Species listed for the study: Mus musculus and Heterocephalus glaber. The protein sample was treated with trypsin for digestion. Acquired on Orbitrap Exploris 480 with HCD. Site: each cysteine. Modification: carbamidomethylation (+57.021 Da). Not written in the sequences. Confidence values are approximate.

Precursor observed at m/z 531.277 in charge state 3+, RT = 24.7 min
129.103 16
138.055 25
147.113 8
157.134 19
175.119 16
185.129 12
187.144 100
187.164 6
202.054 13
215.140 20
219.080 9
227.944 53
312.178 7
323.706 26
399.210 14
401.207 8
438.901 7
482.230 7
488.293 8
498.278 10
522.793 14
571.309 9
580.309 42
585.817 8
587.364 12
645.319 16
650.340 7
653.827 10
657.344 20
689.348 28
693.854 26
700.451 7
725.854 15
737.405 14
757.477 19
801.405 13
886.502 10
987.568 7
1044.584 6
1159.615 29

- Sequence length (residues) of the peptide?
  The peptide has 15 residues.

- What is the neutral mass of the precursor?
  In daltons, 1590.809, from (m/z − 1.00728) × 3.

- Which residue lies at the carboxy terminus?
  K, lysine.

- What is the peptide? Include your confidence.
  TIAM[+15.9949]DGTEGLVRGQK 99%

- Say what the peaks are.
  129.103 y1-H2O, 147.113 y1, 157.134 int(IA-CO), 185.129 int(IA), 187.144 a2, 215.140 b2, 219.080 int(AM[+15.9949]), 401.207 int(TEGL), 488.293 y4, 522.793 y10 2+, 571.309 y11-H2O 2+, 580.309 y11 2+, 587.364 y5, 645.319 y12-NH3 2+, 653.827 y12 2+, 657.344 y13-CH4SO 2+, 689.348 y13 2+, 700.451 y6, 757.477 y7, 886.502 y8, 987.568 y9, 1044.584 y10, 1159.615 y11